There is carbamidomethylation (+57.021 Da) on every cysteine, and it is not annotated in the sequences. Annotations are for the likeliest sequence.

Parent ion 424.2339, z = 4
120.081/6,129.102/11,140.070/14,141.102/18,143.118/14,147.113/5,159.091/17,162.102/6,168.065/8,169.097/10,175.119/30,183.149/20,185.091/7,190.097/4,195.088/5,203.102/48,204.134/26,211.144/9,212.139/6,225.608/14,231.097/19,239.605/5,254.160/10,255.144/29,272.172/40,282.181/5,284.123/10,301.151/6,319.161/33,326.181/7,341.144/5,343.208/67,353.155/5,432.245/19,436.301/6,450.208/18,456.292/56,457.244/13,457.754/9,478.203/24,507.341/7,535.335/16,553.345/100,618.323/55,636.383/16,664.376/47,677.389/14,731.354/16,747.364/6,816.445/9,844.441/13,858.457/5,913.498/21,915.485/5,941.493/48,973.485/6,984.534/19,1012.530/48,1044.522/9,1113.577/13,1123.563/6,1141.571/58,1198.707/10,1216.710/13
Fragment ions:
- 141.102: a(2)
- 169.097: b(2)
- 175.119: y(1)
- 183.149: int PL-CO
- 195.088: int GH
- 211.144: int PL
- 239.605: b(5)²⁺
- 254.160: y(2)-H2O
- 255.144: y(2)-NH3
- 272.172: y(2)
- 282.181: int PLA
- 284.123: b(3)
- 326.181: y(3)-NH3
- 341.144: b(4)
- 343.208: y(3)
- 450.208: a(5)
- 456.292: y(4)
- 478.203: b(5)
- 535.335: int PRPLA
- 553.345: y(5)
- 664.376: y(6)-H2O
- 677.389: y(12)²⁺
- 731.354: b(7)
- 913.498: a(9)
- 941.493: b(9)
- 984.534: a(10)
- 1012.530: b(10)
- 1113.577: a(11)
- 1123.563: b(11)-H2O
- 1141.571: b(11)
- 1198.707: y(11)-H2O
- 1216.710: y(11)
Likeliest peptide: PADGHPRPLAEPLAPR (confidence 0.99)
Mods: none | Chemical formula: C75H120N24O21 | Precursor error: +0.3 ppm | Share of listed intensity explained: 65% | Backbone bonds with an ion: 12 of 15 | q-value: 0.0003 | From protein: Beta-1,3-N-acetylglucosaminyltransferase lunatic fringe (LFNG, Q8NES3) | Neutral mass: 1692.906 Da

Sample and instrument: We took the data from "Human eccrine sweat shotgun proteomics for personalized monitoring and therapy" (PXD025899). Species of origin: Homo sapiens. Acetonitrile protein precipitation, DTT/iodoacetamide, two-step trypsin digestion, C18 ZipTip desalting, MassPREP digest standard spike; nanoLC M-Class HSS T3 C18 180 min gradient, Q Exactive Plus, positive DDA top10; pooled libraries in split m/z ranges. Cleaved with trypsin. Instrument used: Q Exactive Plus. The software merged each recognised isotope cluster into one peak at charge 1.